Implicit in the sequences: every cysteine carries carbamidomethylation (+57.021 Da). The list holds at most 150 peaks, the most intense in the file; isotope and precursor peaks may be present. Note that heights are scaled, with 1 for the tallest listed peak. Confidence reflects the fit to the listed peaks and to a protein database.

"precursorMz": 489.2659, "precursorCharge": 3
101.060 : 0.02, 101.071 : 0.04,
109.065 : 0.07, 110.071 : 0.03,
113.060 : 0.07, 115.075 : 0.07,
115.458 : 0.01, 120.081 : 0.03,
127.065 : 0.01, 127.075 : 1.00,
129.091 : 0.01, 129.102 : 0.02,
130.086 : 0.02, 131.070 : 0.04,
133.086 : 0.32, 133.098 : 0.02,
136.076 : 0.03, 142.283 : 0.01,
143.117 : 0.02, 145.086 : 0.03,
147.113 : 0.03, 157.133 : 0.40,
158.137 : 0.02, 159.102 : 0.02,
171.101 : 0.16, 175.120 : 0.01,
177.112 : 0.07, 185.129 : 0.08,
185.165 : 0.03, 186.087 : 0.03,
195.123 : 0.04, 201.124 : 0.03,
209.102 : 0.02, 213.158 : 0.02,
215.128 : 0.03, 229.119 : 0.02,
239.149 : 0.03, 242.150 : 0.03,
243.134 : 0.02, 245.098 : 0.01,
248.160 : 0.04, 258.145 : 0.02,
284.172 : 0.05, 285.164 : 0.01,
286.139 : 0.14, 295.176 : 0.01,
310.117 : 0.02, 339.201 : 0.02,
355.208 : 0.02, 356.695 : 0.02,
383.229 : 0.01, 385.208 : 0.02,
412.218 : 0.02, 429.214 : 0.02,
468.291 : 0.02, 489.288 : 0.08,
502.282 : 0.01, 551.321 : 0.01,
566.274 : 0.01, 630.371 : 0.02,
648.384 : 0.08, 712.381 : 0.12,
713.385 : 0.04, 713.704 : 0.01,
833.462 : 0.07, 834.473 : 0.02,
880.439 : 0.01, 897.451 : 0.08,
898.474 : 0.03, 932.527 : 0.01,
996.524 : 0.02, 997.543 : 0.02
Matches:
- AIGDIVGQPM(+15.99)LAHK: confident
Modifications: oxidation on M10; Elemental formula: C64H108N18O19S; Monoisotopic mass: 1464.7759 Da; Neutral mass: 1464.776 Da; Specificity: one end was not made by the enzyme
Labelled peaks: 147.113 is y1; 284.172 is y2; 355.208 is y3; 468.291 is y4; 712.381 is y6; 356.695 is y6^2; 897.451 is y8; 996.524 is y9; 185.129 is b2; 242.150 is b3; 129.102 is y1-18; 130.086 is y1-17; 648.384 is y6-64; 880.439 is y8-17; 932.527 is y9-64; 551.321 is b6-18; 833.462 is b9-18; 157.133 is a2; 286.139 is int(IGD); 385.208 is int(GDIV); 429.214 is int(PM(+15.99)LA); 566.274 is int(PM(+15.99)LAH); 101.071 is Q immonium; 110.071 is H immonium; 158.137 is a2 isotope; 713.385 is y6 isotope

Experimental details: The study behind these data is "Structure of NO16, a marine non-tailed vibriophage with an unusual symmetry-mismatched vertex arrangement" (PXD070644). Organisms in this study: Vibrio anguillarum and Elsinorevirus NO16. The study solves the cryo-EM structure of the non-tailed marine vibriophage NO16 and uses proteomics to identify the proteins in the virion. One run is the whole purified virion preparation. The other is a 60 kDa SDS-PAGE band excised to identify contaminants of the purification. Experimental condition: material: SDS-PAGE gel band (60 kDa) of purified phage preparation; extract: in-gel trypsin digestion. The protease used was trypsin. Fragmentation was carried out by HCD, with Orbitrap Exploris 240 as the instrument.